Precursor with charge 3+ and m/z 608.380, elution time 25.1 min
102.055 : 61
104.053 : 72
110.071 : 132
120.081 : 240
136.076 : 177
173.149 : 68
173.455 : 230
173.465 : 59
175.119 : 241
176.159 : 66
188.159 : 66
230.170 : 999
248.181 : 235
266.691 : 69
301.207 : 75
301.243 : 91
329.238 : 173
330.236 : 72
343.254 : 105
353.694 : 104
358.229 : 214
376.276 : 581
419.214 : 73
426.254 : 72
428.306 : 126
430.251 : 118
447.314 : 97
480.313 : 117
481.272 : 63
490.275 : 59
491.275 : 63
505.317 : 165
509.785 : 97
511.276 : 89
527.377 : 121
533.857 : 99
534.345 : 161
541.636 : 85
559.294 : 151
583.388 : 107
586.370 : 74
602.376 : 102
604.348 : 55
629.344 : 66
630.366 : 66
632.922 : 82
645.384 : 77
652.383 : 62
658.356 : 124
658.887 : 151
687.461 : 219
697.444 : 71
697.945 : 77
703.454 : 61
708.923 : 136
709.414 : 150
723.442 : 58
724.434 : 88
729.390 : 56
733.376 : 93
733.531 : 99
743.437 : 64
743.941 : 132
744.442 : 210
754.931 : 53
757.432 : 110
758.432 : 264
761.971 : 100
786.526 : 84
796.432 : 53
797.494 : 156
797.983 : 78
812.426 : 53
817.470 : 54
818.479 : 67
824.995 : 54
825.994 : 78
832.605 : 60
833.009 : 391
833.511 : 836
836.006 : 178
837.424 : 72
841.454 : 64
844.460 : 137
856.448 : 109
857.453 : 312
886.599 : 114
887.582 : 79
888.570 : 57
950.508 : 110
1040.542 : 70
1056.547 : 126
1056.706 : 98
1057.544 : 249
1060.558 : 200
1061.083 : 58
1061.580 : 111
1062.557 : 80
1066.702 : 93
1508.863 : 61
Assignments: y1 +K[TMT6plex] = 376.28, y2 +K[TMT6plex] = 733.53, y3 +V = 832.61, y5 +SF = 1066.70, y5²⁺ = 533.86, y6²⁺ +V = 583.39, y7²⁺ +V = 632.92, y8²⁺ +E = 697.44, y9²⁺ +E = 761.97, b1 +[TMT6plex]-A = 301.21, b2 +E = 430.25, b3 +E = 559.29, b4 +V = 658.36, b5 +V = 757.43, b6 +S = 844.46, b9²⁺ +FVK[TMT6plex] = 724.43, a4 = 630.37, parent-H2O³⁺ = 602.38, imm E = 102.06, imm F = 120.08, tag ion = 230.17, y8²⁺+i = 697.95
Suggested sequence: [TMT6plex]-AEEVVSFVK[TMT6plex]K[TMT6plex]
Certainty: 99%
Modified residues: a TMT 6/10/11-plex tag on the N-terminus, a TMT 6/10/11-plex tag on K9 and a TMT 6/10/11-plex tag on K10
Elemental formula: C76[13C]12H146N15[15N]3O22
Intensity explained: 27%
Backbone bonds with an ion: 9 of 9
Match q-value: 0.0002
Observed mass: 1822.118 Da

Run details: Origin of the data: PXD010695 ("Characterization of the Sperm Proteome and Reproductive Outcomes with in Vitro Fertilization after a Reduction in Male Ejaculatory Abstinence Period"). Species of origin: Homo sapiens. Conditions of this sample: material: sperm from semen; clinical group: normal. Digest: trypsin. The instrument in this experiment was Orbitrap Fusion; ions were fragmented by HCD.